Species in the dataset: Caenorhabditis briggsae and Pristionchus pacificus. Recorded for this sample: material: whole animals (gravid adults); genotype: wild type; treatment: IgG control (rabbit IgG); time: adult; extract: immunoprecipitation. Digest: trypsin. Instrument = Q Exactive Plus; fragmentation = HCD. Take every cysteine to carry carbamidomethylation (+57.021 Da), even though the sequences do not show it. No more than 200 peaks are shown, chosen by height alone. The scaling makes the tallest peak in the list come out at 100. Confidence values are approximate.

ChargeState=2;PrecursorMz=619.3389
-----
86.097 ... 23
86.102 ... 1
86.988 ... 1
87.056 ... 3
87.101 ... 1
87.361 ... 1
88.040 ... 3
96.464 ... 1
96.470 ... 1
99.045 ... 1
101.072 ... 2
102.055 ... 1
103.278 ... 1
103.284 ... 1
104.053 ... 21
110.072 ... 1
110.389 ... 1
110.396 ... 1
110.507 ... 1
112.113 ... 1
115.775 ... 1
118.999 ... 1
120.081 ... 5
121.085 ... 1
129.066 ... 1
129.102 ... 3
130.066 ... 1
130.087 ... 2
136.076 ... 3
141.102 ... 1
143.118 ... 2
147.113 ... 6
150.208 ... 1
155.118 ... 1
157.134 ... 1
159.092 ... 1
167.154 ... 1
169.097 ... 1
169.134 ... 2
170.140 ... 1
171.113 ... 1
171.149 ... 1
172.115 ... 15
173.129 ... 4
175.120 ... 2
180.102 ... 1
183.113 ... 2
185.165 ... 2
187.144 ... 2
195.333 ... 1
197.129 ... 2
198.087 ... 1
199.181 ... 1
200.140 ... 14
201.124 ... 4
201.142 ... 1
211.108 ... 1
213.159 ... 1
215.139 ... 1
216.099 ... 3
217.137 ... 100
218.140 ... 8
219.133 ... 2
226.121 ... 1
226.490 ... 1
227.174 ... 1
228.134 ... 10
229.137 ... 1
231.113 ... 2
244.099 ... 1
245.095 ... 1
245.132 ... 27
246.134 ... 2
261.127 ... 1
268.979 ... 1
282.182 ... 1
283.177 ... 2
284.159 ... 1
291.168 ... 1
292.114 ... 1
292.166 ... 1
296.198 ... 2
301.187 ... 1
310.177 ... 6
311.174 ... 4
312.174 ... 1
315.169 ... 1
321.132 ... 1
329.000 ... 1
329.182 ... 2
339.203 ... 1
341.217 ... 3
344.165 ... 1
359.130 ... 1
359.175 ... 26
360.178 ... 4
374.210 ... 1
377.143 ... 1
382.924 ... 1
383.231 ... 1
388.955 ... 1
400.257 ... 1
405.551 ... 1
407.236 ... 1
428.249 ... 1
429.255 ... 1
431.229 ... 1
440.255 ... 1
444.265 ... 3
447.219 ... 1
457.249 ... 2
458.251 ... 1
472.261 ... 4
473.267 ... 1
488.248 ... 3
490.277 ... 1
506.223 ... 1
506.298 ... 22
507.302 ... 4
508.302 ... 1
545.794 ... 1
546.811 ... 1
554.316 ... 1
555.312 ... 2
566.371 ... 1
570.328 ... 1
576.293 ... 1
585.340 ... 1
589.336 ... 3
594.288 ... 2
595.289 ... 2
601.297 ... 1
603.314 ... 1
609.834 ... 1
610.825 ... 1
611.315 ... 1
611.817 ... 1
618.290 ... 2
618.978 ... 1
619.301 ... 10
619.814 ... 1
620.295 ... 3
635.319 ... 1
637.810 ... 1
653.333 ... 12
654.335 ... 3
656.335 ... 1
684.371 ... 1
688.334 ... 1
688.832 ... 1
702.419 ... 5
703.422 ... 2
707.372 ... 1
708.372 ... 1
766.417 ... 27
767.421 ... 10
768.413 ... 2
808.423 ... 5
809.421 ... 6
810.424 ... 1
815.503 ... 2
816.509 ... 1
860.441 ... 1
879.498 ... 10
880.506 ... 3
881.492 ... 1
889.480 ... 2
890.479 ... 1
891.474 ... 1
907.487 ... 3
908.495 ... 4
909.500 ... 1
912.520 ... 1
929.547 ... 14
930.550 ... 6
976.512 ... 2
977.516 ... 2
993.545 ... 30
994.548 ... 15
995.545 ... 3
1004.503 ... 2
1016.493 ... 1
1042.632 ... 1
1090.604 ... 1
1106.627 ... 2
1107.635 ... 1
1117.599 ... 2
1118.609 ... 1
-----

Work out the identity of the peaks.
imm(L/I): 86.097
imm(N): 87.056
imm(M): 104.053
y1-H2O: 129.102
y1-NH3: 130.087
imm(Y): 136.076
y1: 147.113
internal PV-CO: 169.134
internal PV: 197.129
internal IL-CO: 199.181
internal IN-CO: 200.140
internal IN-CO M+1: 201.142
a2: 217.137
a2 M+1: 218.140
internal IL: 227.174
internal IN: 228.134
internal IN M+1: 229.137
internal M(ox)P: 245.095
b2: 245.132
b2 M+1: 246.134
internal LM(ox): 261.127
y2-H2O: 292.166
y2: 310.177
internal INI: 341.217
internal M(ox)PV: 344.165
b3: 359.175
b3 M+1: 360.178
internal ILM(ox): 374.210
y7 2+: 440.255
a4: 444.265
internal LM(ox)PV: 457.249
internal LM(ox)PV M+1: 458.251
b4: 472.261
b4 M+1: 473.267
y4: 506.298
y4 M+1: 507.302
y4 M+2: 508.302
b5: 585.340
y5-CH4SO: 589.336
parent-NH3 2+: 610.825
y5: 653.333
y5 M+1: 654.335
y6-CH4SO: 702.419
y6-CH4SO M+1: 703.422
y6: 766.417
y6 M+1: 767.421
y7-CH4SO: 815.503
y7-CH4SO M+1: 816.509
y7: 879.498
y7 M+1: 880.506
y8-CH4SO: 929.547
y8-CH4SO M+1: 930.550
y8-NH3: 976.512
y8-NH3 M+1: 977.516
y8: 993.545
y8 M+1: 994.548
y8 M+2: 995.545
y9-CH4SO: 1042.632
y9: 1106.627
y9 M+1: 1107.635

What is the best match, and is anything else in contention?
MINILM(ox)PVYK - confident

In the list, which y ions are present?
y1, y2, y4, y5, y6, y7, y8 and y9.

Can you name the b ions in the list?
b2, b3, b4 and b5.

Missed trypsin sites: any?
None.

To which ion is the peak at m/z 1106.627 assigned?
mz=1106.627; ion=y9; description=the last 9 residues (INILMPVYK), charge 1+